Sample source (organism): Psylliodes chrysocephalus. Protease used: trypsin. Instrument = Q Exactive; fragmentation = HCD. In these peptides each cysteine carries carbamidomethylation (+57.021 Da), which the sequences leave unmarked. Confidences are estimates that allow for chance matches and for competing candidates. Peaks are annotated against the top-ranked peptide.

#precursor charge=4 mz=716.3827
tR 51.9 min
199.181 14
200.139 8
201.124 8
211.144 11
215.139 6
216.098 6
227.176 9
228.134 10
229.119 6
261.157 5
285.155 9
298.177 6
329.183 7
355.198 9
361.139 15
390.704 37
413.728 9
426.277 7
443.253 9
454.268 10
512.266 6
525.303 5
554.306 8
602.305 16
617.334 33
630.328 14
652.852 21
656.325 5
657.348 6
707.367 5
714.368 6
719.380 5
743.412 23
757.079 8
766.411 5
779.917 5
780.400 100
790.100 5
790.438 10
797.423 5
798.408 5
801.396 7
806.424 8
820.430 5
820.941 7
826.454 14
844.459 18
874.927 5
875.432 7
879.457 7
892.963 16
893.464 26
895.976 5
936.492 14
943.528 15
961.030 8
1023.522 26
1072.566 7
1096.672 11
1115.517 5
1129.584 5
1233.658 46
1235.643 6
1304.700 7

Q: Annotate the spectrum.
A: 199.18 [internal LI-CO], 200.14 [internal NL-CO], 201.12 [internal TV], 211.14 [internal PI], 215.14 [internal IT], 216.10 [internal TN], 227.18 [internal LI], 228.13 [internal NL], 229.12 [internal VE], 298.18 [internal PIS], 329.18 [internal TNL], 355.20 [internal PISG], 390.70 [y6^2], 413.73 [b7-H2O^2], 443.25 [internal ITVE], 454.27 [internal PISGV], 512.27 [y9^2], 554.31 [y4], 617.33 [y11^2], 630.33 [b5], 652.85 [y12^2], 657.35 [b12-H2O^2], 707.37 [y20^3], 714.37 [b13-H2O^2], 743.41 [b6], 766.41 [y14^2], 779.92 [b14^2], 780.40 [y6], 806.42 [b15-H2O^2], 826.45 [b7-H2O], 844.46 [b7], 879.46 [y7], 895.98 [y17^2], 936.49 [y8], 943.53 [b8], 1023.52 [y9], 1072.57 [b9], 1129.58 [b10], 1233.66 [y11], 1304.70 [y12]

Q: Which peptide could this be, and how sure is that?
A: KMQELITVEGTTNLAPISGVPEEHIR
Match confidence: confident

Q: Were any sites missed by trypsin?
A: Total missed: 1 (after K1).

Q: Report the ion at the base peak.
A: At m/z 780.400 the ion is y6, which denotes the last 6 residues (PEEHIR), charge 1+.